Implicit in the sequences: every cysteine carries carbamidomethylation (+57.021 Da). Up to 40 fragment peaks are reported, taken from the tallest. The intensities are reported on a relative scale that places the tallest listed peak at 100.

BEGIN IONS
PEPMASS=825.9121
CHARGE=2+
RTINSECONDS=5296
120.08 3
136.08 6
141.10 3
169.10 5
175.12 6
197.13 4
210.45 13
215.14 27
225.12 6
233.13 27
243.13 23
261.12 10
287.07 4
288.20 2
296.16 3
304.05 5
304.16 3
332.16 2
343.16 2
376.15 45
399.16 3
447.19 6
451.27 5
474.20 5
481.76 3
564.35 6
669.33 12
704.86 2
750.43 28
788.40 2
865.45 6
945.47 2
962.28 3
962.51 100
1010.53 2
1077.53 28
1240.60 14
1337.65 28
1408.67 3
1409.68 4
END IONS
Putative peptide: ELAPYDPDWLYIR
Probability correct: 0.99
Competing matches: n/a
Monoisotopic mass: 1649.8090 Da
Error: +0.4 ppm
Bonds covered: 11 of 12
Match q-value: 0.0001
Protein: Ribosomal protein RPS19 (RPS19, S8F069)
Location: 210-222
Precursor neutral mass: 1649.810 Da
Order taken from the database: E1-L2
Marked peaks:
175.12,y1
288.20,y2
451.27,y3
564.35,y4
750.43,y5
865.45,y6
962.51,y7
481.76,y7^2
1077.53,y8
1240.60,y9
1337.65,y10
669.33,y10^2
243.13,b2
945.47,y7-NH3
225.12,b2-H2O
296.16,b3-H2O
215.14,a2
141.10,int(AP-CO)
169.10,int(AP)
233.13,int(PY-CO)
261.12,int(PY)
376.15,int(PYD)
399.16,int(PDW)
447.19,int(APYD)
788.40,int(PDWLYI)
136.08,immonium Y

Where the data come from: Sample organism: Toxoplasma gondii. Cleavage enzyme: trypsin. Spectrometer: Q Exactive HF.